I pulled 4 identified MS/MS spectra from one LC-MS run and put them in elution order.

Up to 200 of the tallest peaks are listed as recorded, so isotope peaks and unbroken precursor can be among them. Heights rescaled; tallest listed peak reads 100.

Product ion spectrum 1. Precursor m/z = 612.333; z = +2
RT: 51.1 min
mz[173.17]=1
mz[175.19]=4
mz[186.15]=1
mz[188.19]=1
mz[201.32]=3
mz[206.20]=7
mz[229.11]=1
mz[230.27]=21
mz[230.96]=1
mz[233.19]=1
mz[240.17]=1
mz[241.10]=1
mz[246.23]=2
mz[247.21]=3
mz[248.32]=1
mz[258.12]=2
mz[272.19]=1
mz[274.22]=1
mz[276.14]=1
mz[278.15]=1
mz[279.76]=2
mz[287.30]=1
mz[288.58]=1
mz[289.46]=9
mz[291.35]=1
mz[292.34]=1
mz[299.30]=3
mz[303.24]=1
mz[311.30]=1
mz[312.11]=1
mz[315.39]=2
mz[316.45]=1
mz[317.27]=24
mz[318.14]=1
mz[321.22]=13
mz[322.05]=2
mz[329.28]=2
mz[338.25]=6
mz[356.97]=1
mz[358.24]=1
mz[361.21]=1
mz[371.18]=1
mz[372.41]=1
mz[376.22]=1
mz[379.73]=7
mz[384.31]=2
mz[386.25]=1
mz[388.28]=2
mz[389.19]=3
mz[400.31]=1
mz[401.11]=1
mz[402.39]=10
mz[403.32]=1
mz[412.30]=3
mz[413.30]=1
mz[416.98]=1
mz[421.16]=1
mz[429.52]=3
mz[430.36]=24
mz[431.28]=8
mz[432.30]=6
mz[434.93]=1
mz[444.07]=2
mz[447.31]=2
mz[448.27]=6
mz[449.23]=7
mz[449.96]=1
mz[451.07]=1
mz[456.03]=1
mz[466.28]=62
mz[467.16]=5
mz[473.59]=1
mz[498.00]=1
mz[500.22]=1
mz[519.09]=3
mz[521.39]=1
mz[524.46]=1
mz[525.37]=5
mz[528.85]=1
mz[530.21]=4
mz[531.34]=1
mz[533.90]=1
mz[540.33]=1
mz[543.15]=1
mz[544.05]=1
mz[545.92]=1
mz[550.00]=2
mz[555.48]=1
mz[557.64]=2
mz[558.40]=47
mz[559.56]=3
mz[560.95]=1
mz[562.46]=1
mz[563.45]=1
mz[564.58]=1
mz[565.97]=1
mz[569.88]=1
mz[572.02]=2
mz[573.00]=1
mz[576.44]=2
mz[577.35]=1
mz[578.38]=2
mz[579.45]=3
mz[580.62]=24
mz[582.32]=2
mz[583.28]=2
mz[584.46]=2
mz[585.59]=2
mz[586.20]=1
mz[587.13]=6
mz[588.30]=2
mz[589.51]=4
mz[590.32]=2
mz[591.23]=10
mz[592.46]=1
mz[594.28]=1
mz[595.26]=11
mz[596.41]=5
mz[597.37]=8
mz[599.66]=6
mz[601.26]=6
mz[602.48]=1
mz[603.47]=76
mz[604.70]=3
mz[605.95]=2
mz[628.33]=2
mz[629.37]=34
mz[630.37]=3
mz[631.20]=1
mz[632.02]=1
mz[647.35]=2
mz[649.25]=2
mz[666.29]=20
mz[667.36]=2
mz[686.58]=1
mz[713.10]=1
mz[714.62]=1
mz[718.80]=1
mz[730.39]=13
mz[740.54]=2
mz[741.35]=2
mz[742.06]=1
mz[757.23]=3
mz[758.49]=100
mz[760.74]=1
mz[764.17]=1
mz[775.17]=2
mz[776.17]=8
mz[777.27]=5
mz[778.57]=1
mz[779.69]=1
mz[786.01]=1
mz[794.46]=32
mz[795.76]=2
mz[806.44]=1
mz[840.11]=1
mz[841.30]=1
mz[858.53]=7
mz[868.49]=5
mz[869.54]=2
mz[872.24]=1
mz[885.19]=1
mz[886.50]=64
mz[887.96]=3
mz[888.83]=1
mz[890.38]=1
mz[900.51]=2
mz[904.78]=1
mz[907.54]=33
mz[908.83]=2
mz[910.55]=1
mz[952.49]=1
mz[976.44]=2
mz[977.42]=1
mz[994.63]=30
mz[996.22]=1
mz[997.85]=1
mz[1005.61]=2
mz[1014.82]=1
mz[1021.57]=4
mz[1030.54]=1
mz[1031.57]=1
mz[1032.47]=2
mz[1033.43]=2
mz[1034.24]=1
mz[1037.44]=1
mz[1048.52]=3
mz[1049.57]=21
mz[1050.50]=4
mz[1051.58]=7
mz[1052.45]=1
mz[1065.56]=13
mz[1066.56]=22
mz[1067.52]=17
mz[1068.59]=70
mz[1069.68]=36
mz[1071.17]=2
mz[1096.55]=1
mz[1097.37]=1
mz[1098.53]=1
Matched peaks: [(175.19, "y1 +R"), (338.25, "y2 +Y"), (466.28, "y3 +Q"), (595.26, "y4 +E"), (666.29, "y5 +A"), (794.46, "y6 +Q"), (907.54, "y7 +I"), (317.27, "b1 +(+229.16)-S"), (430.36, "b2 +I"), (558.40, "b3 +Q"), (629.37, "b4 +A"), (758.49, "b5 +E"), (886.50, "b6 +Q"), (1049.57, "b7 +Y"), (321.22, "y2-NH3"), (448.27, "y3-H2O"), (449.23, "y3-NH3"), (412.30, "b2-H2O"), (741.35, "b5-NH3"), (868.49, "b6-H2O"), (1032.47, "b7-NH3"), (402.39, "a2"), (858.53, "a6"), (1021.57, "a7"), (603.47, "p-H2O++"), (413.30, "b2-H2O iso1"), (431.28, "b2 iso1"), (467.16, "y3 iso1"), (559.56, "b3 iso1"), (596.41, "y4 iso1"), (630.37, "b4 iso1"), (667.36, "y5 iso1"), (1033.43, "b7-NH3 iso1"), (1050.50, "b7 iso1")]
What it could be:
  (+229.16)-SIQAEQYR (99%)
Share of listed intensity explained: 55%; Order not shown by the fragments: none

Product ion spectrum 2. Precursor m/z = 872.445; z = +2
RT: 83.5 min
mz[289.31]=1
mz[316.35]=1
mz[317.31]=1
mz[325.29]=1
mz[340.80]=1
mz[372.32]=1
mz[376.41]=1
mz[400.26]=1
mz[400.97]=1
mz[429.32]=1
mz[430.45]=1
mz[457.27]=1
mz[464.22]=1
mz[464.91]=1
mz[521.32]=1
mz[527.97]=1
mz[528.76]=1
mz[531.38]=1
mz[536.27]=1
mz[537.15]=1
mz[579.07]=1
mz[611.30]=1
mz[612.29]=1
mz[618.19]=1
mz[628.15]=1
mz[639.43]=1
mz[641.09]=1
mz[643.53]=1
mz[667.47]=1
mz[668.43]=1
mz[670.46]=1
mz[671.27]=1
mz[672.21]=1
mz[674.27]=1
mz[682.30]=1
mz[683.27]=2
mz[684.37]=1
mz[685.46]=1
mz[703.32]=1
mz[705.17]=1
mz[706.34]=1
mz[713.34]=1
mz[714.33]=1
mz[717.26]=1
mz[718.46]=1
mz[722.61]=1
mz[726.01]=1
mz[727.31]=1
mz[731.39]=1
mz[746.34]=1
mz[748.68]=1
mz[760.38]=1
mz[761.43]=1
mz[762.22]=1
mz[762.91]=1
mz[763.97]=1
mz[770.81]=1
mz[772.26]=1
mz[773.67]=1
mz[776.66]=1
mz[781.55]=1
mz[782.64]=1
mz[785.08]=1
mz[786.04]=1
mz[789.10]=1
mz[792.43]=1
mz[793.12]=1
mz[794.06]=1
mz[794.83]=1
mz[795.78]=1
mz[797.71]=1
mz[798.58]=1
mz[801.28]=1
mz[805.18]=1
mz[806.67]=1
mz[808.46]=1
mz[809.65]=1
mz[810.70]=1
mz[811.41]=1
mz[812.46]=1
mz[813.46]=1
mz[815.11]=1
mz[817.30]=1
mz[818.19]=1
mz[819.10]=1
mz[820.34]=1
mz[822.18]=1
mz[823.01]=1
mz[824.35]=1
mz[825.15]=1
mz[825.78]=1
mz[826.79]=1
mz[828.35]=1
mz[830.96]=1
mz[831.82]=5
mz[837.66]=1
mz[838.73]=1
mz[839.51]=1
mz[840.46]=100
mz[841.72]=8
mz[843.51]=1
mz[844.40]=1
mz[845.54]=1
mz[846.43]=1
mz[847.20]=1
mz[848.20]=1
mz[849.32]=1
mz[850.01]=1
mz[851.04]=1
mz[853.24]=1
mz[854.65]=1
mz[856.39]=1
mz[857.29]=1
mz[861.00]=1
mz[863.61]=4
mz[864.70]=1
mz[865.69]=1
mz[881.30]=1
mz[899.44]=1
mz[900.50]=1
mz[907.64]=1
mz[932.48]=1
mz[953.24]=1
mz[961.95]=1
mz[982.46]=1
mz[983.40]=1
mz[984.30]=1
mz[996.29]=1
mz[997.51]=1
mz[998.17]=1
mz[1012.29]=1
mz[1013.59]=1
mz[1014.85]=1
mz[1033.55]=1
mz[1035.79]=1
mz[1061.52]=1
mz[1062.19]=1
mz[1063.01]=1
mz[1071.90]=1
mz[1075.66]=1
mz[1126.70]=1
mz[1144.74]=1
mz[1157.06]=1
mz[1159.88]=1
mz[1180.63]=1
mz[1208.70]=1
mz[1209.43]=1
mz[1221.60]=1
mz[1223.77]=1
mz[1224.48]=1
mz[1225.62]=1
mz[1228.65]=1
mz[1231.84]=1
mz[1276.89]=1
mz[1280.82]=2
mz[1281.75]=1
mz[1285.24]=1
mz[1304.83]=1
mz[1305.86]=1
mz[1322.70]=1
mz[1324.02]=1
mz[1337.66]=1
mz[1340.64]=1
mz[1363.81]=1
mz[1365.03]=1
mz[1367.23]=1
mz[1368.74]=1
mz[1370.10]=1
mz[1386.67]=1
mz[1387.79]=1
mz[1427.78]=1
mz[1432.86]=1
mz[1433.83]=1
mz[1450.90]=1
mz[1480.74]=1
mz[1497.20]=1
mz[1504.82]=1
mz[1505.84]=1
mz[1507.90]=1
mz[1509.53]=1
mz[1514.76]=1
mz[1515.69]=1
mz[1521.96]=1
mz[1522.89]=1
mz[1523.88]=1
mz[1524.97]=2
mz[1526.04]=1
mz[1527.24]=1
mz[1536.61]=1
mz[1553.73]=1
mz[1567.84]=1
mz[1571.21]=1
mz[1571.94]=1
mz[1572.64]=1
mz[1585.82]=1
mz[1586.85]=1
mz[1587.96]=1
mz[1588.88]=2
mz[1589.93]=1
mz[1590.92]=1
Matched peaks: [(683.27, "y3 +FC(+57.02)K(+229.16)"), (863.61, "p-H2O++"), (684.37, "y3 iso1")]
What it could be:
  (+229.16)-SM(+15.99)GPLNSEFC(+57.02)K(+229.16) (90%)
Share of listed intensity explained: 4%; Order not shown by the fragments: S1-E8, F9-K11

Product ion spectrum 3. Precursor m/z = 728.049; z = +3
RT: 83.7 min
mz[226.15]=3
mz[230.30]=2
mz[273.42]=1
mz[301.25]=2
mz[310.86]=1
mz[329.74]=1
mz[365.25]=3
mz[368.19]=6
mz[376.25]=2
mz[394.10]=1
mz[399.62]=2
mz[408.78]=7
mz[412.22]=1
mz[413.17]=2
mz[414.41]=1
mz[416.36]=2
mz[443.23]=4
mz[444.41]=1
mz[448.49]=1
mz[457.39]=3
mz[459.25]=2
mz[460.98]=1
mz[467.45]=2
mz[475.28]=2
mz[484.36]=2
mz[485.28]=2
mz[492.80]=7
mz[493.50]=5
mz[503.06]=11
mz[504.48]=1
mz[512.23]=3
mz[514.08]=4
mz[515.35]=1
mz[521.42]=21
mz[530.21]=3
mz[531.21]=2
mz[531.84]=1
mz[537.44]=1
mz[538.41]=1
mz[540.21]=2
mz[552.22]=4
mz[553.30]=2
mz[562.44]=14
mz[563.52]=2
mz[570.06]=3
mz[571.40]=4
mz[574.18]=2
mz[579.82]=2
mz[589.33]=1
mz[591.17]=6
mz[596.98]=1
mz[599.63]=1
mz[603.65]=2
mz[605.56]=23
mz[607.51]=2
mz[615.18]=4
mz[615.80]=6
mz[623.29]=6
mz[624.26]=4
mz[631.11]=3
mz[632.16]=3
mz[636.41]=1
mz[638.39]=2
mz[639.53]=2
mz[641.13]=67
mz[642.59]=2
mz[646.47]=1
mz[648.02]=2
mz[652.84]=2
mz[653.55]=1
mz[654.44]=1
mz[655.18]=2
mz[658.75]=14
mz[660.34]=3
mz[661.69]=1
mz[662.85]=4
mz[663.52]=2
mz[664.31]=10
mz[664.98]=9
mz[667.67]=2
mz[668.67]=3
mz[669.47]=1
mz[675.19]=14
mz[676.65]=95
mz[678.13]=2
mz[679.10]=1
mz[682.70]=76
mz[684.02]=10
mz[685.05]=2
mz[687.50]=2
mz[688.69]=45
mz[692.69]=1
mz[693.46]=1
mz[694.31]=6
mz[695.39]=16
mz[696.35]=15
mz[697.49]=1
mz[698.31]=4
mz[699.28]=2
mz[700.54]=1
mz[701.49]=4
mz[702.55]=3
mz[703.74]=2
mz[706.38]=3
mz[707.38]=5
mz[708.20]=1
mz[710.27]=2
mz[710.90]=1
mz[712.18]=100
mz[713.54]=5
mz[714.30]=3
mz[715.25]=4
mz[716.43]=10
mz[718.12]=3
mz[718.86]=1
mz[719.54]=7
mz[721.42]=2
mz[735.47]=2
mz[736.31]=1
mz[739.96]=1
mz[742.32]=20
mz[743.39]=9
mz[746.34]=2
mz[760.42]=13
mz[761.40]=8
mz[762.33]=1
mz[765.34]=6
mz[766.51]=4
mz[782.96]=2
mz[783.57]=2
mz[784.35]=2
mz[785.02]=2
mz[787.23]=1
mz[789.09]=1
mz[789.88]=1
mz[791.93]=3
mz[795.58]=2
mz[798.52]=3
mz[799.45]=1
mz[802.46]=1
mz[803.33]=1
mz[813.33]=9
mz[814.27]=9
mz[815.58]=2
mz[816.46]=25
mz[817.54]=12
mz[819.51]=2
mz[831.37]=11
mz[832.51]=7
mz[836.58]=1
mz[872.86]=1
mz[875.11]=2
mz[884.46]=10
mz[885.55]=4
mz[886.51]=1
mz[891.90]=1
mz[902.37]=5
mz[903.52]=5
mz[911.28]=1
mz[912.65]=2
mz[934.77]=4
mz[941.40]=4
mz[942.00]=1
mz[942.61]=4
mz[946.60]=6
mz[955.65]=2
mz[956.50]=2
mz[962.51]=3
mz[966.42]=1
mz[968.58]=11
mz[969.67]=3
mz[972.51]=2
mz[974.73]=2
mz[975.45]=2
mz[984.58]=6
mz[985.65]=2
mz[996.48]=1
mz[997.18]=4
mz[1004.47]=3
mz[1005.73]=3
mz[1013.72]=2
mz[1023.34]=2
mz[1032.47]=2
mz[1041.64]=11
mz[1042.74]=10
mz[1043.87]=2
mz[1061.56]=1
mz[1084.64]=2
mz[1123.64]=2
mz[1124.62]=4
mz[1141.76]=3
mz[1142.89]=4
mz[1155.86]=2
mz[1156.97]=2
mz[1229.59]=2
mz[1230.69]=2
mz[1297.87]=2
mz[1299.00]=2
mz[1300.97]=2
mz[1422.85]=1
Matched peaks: [(521.42, "y6"), (663.52, "y8 +AA"), (760.42, "y9 +P"), (1141.76, "y14"), (459.25, "b3 +(+229.16)-SAA"), (816.46, "b7"), (984.58, "b9 +PA"), (1041.64, "b10 +G"), (605.56, "b12++ +PA"), (641.13, "b13++ +A"), (676.65, "b14++ +A"), (712.18, "b15++ +A"), (742.32, "y9-H2O"), (813.33, "y10-H2O"), (884.46, "y11-H2O"), (831.37, "y10 or b18++"), (743.39, "y9-H2O iso1"), (761.40, "y9 iso1"), (817.54, "b7 iso1"), (885.55, "y11-H2O iso1"), (985.65, "b9 iso1")]
What it could be:
  (+229.16)-SAAAQASPAGPAAAAPAASAATAT (90%)
Share of listed intensity explained: 40%; Order not shown by the fragments: S1-A3, A4-S7, P8-A9, P11-A12, S19-T24

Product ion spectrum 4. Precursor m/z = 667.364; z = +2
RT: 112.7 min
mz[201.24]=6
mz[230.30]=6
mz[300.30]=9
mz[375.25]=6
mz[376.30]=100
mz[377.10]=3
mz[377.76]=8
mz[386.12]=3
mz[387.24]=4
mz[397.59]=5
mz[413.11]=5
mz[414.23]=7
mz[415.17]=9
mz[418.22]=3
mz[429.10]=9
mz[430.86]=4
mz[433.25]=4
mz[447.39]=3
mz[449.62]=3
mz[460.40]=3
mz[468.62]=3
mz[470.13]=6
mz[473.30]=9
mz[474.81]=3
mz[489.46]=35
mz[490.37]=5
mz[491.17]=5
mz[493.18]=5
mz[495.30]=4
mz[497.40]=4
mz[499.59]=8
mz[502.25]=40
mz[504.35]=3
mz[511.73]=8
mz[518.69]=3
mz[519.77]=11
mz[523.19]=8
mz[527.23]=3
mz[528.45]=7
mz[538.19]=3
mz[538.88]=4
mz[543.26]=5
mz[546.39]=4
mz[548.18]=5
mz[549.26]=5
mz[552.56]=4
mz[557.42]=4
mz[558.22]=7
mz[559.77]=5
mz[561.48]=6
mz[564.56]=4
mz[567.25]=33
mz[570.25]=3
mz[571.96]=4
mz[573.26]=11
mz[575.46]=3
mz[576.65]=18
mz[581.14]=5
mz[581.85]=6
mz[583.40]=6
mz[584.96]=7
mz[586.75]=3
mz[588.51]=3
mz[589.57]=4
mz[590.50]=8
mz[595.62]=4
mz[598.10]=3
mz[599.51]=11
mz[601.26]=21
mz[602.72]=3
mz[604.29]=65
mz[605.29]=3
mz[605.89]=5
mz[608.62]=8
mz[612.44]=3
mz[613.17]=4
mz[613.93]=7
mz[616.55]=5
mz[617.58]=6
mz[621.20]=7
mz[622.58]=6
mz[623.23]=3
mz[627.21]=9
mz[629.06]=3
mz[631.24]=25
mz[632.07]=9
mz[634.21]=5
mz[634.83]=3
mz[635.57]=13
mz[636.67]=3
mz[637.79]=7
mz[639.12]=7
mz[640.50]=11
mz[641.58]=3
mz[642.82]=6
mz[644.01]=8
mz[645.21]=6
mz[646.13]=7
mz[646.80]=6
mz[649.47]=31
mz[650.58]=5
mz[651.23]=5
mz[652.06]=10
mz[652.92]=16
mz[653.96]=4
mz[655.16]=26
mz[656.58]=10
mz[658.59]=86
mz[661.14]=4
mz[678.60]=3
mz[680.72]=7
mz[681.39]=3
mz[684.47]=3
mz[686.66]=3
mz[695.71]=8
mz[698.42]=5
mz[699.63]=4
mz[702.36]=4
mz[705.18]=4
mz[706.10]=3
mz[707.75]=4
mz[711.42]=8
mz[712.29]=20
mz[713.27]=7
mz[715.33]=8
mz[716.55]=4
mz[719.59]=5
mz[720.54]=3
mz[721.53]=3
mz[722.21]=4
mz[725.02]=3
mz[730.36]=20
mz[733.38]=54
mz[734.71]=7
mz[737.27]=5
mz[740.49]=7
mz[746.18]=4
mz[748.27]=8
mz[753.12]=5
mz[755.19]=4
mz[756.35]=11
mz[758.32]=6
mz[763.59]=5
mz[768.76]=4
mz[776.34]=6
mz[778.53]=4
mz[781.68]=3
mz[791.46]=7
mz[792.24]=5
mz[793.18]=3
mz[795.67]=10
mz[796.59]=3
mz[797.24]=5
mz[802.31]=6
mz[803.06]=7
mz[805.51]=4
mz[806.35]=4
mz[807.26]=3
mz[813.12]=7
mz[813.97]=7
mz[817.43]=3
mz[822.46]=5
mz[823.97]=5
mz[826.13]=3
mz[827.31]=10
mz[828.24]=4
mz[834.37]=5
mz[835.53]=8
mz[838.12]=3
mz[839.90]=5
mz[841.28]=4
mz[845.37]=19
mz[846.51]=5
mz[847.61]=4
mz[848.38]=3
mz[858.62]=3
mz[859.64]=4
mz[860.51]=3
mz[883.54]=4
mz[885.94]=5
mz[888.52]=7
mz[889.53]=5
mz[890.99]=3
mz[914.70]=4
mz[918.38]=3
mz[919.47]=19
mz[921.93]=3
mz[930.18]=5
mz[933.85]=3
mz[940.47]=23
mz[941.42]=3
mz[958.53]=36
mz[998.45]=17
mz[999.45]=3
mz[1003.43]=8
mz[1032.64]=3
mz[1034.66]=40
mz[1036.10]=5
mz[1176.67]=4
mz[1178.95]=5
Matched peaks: [(376.30, "y1 +K(+229.16)"), (489.46, "y2 +I"), (604.29, "y3 +D"), (733.38, "y4 +E"), (919.47, "y5 +W"), (1034.66, "y6 +D"), (567.25, "y7++ +V"), (201.24, "b2 +SL"), (300.30, "b3 +V"), (415.17, "b4 +D"), (601.26, "b5 +W"), (730.36, "b6 +E"), (845.37, "b7 +D"), (958.53, "b8 +I"), (712.29, "b6-H2O"), (827.31, "b7-H2O"), (940.47, "b8-H2O"), (658.59, "p-H2O++"), (490.37, "y2 iso1"), (605.29, "y3 iso1"), (713.27, "b6-H2O iso1"), (828.24, "b7-H2O iso1"), (846.51, "b7 iso1"), (941.42, "b8-H2O iso1")]
What it could be:
  SLVDWEDIK(+229.16) (99%)
Share of listed intensity explained: 38%; Order not shown by the fragments: S1-L2

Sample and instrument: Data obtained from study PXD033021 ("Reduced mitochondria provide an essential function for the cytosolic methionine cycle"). The biological source of the sample is Paratrimastix pyriformis. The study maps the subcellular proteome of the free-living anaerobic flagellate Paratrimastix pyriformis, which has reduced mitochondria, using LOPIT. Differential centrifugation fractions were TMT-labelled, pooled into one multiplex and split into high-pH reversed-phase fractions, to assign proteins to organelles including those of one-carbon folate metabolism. The sample: material: cells; tmt channels: differential centrifugation subcellular fractions (LOPIT). Enzyme: trypsin. The mass spectrometer used was Orbitrap Fusion, with CID as the fragmentation method. MS2 resolution: low (0.5 m/z tolerance).